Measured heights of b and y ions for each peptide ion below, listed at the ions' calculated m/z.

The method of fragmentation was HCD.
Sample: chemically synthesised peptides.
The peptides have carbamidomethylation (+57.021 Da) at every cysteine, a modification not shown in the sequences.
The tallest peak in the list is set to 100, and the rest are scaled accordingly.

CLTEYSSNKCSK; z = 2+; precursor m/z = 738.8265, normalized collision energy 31
147.1128 9 y1
234.1448 13 y2
274.1220 61 b2
375.1697 42 b3
394.1755 25 y3
487.2240 9 y8++
504.2122 9 b4
522.2704 12 y4
551.7453 4 y9++
602.2692 33 y10++
636.3134 8 y5
658.8112 13 y11++
667.2756 4 b5
723.3454 24 y6
810.3774 67 y7
973.4407 73 y8
1102.4834 38 y9
1203.5310 100 y10
1243.5082 5 b10

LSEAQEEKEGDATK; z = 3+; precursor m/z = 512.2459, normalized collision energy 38
147.1128 100 y1
201.1234 41 b2
248.1605 41 y2
319.1976 62 y3
491.2460 52 y5
567.7673 15 y10++
603.2858 94 y11++
620.2886 68 y6
667.8071 24 y12++
711.3232 67 y13++
748.3835 57 y7
877.4261 58 y8
1006.4688 64 y9
1134.5273 13 y10
1205.5645 17 y11

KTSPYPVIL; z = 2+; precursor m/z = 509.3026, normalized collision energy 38
132.1019 34 y1
230.1499 2 b2
245.1860 33 y2
289.1526 3 b5++
317.1819 4 b3
337.6790 4 b6++
414.2347 10 b4
441.3072 2 y4
577.2980 100 b5
674.3508 5 b6
773.4192 45 b7
886.5033 4 b8

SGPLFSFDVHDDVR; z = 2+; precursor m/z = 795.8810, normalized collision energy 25
175.1190 5 y1
242.1135 28 b3
274.1874 69 y2
355.1976 24 b4
389.2143 6 y3
502.2660 27 b5
504.2412 11 y4
544.2640 11 b10++
589.2980 5 b6
618.7858 23 y10++
641.3002 23 y5
723.8542 49 y12++
740.3686 18 y6
752.3650 10 y13++
851.3934 6 b8
855.3955 24 y7
950.4618 8 b9
1002.4639 27 y8
1087.5208 4 b10
1089.4960 100 y9
1236.5643 52 y10
1317.5746 48 b12
1349.6484 8 y11

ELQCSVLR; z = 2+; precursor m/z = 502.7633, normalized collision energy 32
175.1190 21 y1
243.1339 6 b2
288.2030 31 y2
317.6707 3 y5++
371.1925 2 b3
381.7000 4 y6++
387.2714 16 y3
438.2420 1 y7++
474.3035 56 y4
634.3341 100 y5
762.3927 66 y6
875.4767 2 y7

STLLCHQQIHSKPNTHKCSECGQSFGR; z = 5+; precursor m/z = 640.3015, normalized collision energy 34
175.1190 9 y1
189.0870 31 b2
190.1080 2 y3++
232.1404 22 y2
233.6241 4 y4++
297.6534 1 y5++
302.1711 13 b3
379.2088 32 y3
406.1794 3 y7++
415.2551 4 b4
420.7053 1 b7++
466.2408 100 y4
484.7346 1 b8++
575.2858 1 b5
588.9229 3 y15+++
594.2994 18 y5
609.8060 2 b10++
628.3162 2 b16+++
631.6212 1 y16+++
651.3209 29 y6
653.3221 6 b11++
658.2795 11 y11++
706.3182 6 y18+++
712.3447 4 b6
717.3695 4 b12++
724.3581 2 b18+++
726.8090 4 y12++
744.0129 3 y19+++
753.3688 11 b19+++
777.3328 3 y13++
811.3516 13 y7
829.3853 3 y21+++
834.3543 2 y14++
840.4033 2 b7
875.0715 9 y22+++
882.8807 16 y15++
928.4151 5 y23+++
940.3942 3 y8
946.9282 2 y16++
968.4619 2 b8
990.4442 4 y17++
1027.4261 5 y9
1081.5459 3 b9
1187.4568 7 y10
1315.5518 2 y11

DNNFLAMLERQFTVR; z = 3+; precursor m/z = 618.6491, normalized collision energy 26
175.1190 1 y1
230.0771 22 b2
344.1201 12 b3
403.7352 2 y6++
468.2565 4 y7++
491.1885 10 b4
522.3035 1 y4
524.7985 12 y8++
590.3188 26 y9++
604.2725 2 b5
625.8373 98 y10++
650.3621 1 y5
682.3794 100 y11++
755.9136 49 y12++
812.9351 46 y13++

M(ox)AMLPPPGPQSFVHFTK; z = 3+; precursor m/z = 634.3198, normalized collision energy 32
147.1128 10 y1
219.0798 11 b2
248.1605 11 y2
350.1203 58 b3
395.2289 10 y3
433.2320 4 y7++
463.2043 10 b4
532.2878 15 y4
545.7877 12 y9++
560.2571 12 b5
574.2984 5 y10++
622.8248 27 y11++
631.3562 4 y5
657.3099 3 b6
671.3511 81 y12++
719.8775 100 y13++
776.4196 4 y14++
778.4246 5 y6
811.3841 6 b8
865.4567 27 y7
993.5153 3 y8
1090.5680 5 y9
1147.5895 8 y10
1244.6422 21 y11
1341.6949 11 y12

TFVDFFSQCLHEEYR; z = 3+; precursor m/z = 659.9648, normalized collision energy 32
175.1190 13 y1
249.1234 100 b2
338.1823 37 y2
348.1918 6 b3
367.1668 2 y5++
463.2187 8 b4
467.2249 19 y3
503.7242 7 y7++
567.7535 5 y8++
596.2675 34 y4
610.2871 2 b5
611.2695 49 y9++
684.8037 45 y10++
733.3264 54 y5
758.3379 40 y11++
815.8514 48 y12++
820.8561 1 b13++
846.4105 23 y6
865.3856 40 y13++
902.3878 2 b14++
938.9198 2 y14++
1006.4411 37 y7
1134.4996 20 y8
1221.5317 41 y9
1368.6001 12 y10
1515.6686 2 y11